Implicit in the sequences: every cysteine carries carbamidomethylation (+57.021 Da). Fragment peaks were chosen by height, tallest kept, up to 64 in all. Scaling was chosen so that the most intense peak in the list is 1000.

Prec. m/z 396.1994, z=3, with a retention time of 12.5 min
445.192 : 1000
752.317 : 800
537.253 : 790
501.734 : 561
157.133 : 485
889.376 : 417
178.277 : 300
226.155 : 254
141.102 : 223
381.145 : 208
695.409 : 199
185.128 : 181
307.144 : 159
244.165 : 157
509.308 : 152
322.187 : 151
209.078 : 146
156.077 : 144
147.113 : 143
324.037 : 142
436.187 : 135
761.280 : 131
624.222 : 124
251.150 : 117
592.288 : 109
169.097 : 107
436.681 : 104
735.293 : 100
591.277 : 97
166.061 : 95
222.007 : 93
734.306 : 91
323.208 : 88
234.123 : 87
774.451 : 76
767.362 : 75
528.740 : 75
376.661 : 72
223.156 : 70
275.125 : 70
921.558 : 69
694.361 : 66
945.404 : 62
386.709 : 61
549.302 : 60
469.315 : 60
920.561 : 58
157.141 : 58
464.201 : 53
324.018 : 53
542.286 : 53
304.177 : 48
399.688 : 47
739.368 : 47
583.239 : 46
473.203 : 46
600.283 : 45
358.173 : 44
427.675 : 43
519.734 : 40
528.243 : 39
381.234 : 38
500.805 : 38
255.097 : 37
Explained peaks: 147.113 y(1) | 307.144 y(2) | 436.187 y(3) | 592.288 y(4) | 752.317 y(5) | 376.661 y(5)^2 | 889.376 y(6) | 445.192 y(6)^2 | 501.734 y(7)^2 | 537.253 y(8)^2 | 185.128 b(2) | 734.306 y(5)-H2O | 735.293 y(5)-NH3 | 436.681 y(6)-NH3^2 | 528.243 y(8)-H2O^2 | 528.740 y(8)-NH3^2 | 157.133 a(2) | 223.156 int LH-CO | 251.150 int LH | 322.187 int ALH | 583.239 int HCRE
Best match: IALHCRECK (prob. 0.99)
Modified residues: only the fixed ones | Molecular formula: C48H83N17O14S2 | Calculated mass: 1185.5747 Da | Mass error: +1.4 ppm | Bond coverage: 8 of 8 | Precursor neutral mass: 1185.576 Da

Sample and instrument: Species in the dataset: Homo sapiens and Mus musculus. Experimental condition: genotype: JMJD5 wild type. Digest: trypsin. Instrument: Orbitrap Fusion Lumos; fragmentation: HCD.